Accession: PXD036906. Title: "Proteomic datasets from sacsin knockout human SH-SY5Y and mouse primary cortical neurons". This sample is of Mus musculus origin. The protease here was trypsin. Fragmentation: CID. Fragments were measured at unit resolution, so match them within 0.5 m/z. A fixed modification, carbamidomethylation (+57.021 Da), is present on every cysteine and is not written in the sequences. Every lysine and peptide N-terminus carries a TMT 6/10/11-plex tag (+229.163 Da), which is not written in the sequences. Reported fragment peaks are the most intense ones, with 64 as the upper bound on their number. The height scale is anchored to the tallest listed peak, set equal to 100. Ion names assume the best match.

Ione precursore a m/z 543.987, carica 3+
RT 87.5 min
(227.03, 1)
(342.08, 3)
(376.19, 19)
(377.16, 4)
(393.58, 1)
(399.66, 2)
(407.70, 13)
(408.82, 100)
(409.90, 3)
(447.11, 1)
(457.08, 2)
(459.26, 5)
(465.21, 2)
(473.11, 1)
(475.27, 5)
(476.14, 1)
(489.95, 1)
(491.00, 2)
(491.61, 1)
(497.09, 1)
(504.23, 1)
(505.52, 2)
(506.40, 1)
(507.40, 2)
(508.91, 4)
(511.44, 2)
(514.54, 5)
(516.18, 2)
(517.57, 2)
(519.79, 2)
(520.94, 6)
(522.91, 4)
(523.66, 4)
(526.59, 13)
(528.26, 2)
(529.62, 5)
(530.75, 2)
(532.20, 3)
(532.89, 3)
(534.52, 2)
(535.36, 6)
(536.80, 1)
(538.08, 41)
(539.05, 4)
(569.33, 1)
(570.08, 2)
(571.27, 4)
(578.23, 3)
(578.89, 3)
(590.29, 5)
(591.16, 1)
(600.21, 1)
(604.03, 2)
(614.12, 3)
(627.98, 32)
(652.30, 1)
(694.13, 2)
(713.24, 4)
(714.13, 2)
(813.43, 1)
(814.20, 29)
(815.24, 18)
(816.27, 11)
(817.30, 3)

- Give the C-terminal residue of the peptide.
  Lysine (K).

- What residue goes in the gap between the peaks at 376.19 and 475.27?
  The gap amounts to 99.08; the matching residue is valine (V) at residue mass 99.07.

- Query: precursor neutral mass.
  The neutral mass is 1628.939 Da, from (m/z − 1.00728) × 3.

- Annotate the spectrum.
  376.19: y1 +K, 475.27: y2 +V, 590.29: y3 +D, 408.82: y5 2+ +PE, 459.26: y6 2+ +T, 713.24: b4, 814.20: b5 +T, 407.70: b5 2+, 578.23: b8 2+ +PED, 627.98: b9 2+ +V, 538.08: precursor-H2O 3+, 377.16: y1 M+1, 476.14: y2 M+1, 591.16: y3 M+1, 714.13: b4 M+1, 815.24: b5 M+1

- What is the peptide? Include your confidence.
  1) QIELTPEDVK [99%]

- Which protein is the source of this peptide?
  Nitric oxide-associated protein 1 (Noa1, Q9JJG9), residues 481 to 490.

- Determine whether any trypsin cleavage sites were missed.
  Missed sites: 0.